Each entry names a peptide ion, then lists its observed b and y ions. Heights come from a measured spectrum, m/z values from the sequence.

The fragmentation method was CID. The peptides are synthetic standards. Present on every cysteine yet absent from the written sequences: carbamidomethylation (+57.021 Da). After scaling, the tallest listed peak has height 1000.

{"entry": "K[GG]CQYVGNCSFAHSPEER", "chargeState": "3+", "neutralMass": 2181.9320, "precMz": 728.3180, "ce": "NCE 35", "peak_list": {"304.162": [360, "y2"],"309.148": [30, "y5++"],"347.652": [20, "b4++"],"377.678": [100, "y6++"],"403.176": [220, "b2"],"413.196": [70, "y7++"],"425.697": [10, "b6++"],"433.204": [20, "y3"],"482.719": [30, "b7++"],"486.730": [50, "y8++"],"530.257": [430, "y4"],"531.234": [240, "b3"],"562.734": [50, "b8++"],"606.250": [30, "b9++"],"610.262": [110, "y10++"],"617.289": [490, "y5"],"667.283": [130, "y11++"],"679.784": [70, "b10++"],"694.298": [230, "b4"],"695.794": [1000, "y12++"],"715.303": [50, "b11++"],"745.328": [460, "y13++"],"754.348": [390, "y6"],"783.832": [90, "b12++"],"793.366": [340, "b5"],"825.385": [220, "y7"],"826.860": [510, "y14++"],"827.348": [690, "b13++"],"850.388": [50, "b6"],"875.875": [30, "b14++"],"890.889": [610, "y15++"],"940.396": [530, "b15++"],"964.431": [60, "b7"],"970.904": [470, "y16++"],"972.453": [120, "y8"],"1004.917": [70, "b16++"],"1059.485": [90, "y9"],"1124.461": [40, "b8"],"1211.493": [20, "b9"],"1219.516": [10, "y10"],"1358.562": [20, "b10"],"1390.580": [20, "y12"],"1429.599": [60, "b11"]}}

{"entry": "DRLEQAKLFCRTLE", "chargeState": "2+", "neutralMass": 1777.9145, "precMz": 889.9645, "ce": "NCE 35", "peak_list": {"272.135": [10, "b2"],"385.219": [10, "b3"],"514.262": [60, "b4"],"633.337": [10, "y10++"],"642.321": [30, "b5"],"678.324": [30, "y5"],"709.372": [50, "b11++"],"713.358": [30, "b6"],"754.401": [20, "y12++"],"759.896": [50, "b12++"],"816.438": [140, "b13++"],"825.392": [270, "y6"],"832.451": [1000, "y13++"],"841.453": [40, "b7"],"938.476": [50, "y7"],"954.537": [30, "b8"],"1066.571": [40, "y8"],"1101.605": [30, "b9"],"1137.609": [30, "y9"],"1265.667": [90, "y10"],"1394.710": [20, "y11"],"1507.794": [40, "y12"]}}

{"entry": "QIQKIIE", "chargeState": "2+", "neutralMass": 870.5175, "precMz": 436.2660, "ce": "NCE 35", "peak_list": {"148.060": [1000, "y1"],"261.145": [667, "y2"],"362.739": [333, "b6++"],"370.208": [167, "b3"],"502.324": [500, "y4"],"611.388": [333, "b5"],"630.382": [500, "y5"],"724.472": [667, "b6"]}}

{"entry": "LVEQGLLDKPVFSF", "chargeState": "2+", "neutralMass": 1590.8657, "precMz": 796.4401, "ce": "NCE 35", "peak_list": {"253.118": [190, "y2"],"342.202": [60, "b3"],"400.187": [330, "y3"],"470.261": [60, "b4"],"476.761": [20, "y8++"],"499.255": [30, "y4"],"527.282": [120, "b5"],"533.303": [10, "y9++"],"596.308": [550, "y5"],"596.850": [270, "b11++"],"625.843": [100, "y11++"],"640.366": [540, "b6"],"670.385": [150, "b12++"],"690.364": [410, "y12++"],"713.901": [1000, "b13++"],"724.403": [460, "y6"],"739.898": [80, "y13++"],"753.451": [620, "b7"],"839.430": [640, "y7"],"868.477": [410, "b8"],"952.514": [550, "y8"],"996.572": [480, "b9"],"1065.598": [120, "y9"],"1093.625": [40, "b10"],"1122.619": [230, "y10"],"1192.694": [810, "b11"],"1250.678": [80, "y11"],"1339.762": [640, "b12"],"1379.721": [40, "y12"],"1426.794": [20, "b13"]}}

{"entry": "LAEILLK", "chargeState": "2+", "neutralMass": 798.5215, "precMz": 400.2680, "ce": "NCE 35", "peak_list": {"147.113": [40, "y1"],"185.128": [340, "b2"],"260.197": [60, "y2"],"314.171": [60, "b3"],"343.726": [10, "y6++"],"373.281": [60, "y3"],"427.255": [30, "b4"],"486.365": [110, "y4"],"540.339": [50, "b5"],"615.408": [1000, "y5"],"653.423": [40, "b6"],"686.445": [300, "y6"]}}